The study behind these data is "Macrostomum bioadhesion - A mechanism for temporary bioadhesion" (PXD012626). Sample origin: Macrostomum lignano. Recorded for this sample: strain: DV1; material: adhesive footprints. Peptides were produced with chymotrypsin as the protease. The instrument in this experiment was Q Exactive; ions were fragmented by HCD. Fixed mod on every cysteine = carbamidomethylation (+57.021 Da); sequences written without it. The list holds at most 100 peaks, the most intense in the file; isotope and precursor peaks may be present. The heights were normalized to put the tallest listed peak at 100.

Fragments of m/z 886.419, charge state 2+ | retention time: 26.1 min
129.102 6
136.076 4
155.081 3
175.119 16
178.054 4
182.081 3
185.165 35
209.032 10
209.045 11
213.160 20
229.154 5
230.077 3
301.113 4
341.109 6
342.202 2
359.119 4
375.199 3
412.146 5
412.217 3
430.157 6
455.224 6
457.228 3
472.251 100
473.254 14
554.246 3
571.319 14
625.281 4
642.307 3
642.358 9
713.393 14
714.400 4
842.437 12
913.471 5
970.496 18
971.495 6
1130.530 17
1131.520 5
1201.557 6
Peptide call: LVEDNACGAEAAVPAER
Estimated confidence: 99%
Formula: C72H118N22O28S; Share of listed intensity explained: 85%; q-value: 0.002; Neutral mass: 1770.823 Da; Termini: one end was not made by the enzyme; Order not fixed by the main ion series: L1-V2, A15-E16
Identified fragments:
| m/z | ion |
|---|---|
| 472.251 | y4+ |
| 185.165 | a2+ |
| 213.160 | b2+ |
| 970.496 | y10+ |
| 1130.530 | y11+ |
| 175.119 | y1+ |
| 473.254 | y4+ isotope |
| 713.393 | y7+ |
| 571.319 | y5+ |
| 842.437 | y8+ |
| 642.358 | y6+ |
| 455.224 | y4-NH3+ |
| 1201.557 | y12+ |
| 430.157 | int EDNA |
| 341.109 | int EDN-H2O |
| 971.495 | y10+ isotope |
| 913.471 | y9+ |
| 625.281 | b6-NH3+ |
| 301.113 | int DNA |
| 359.119 | int EDN |
| 714.400 | y7+ isotope |
| 457.228 | b4+ |
| 554.246 | b5-NH3+ |
| 375.199 | y3+ |
| 230.077 | int DN |
| 642.307 | b6+ |
| 342.202 | b3+ |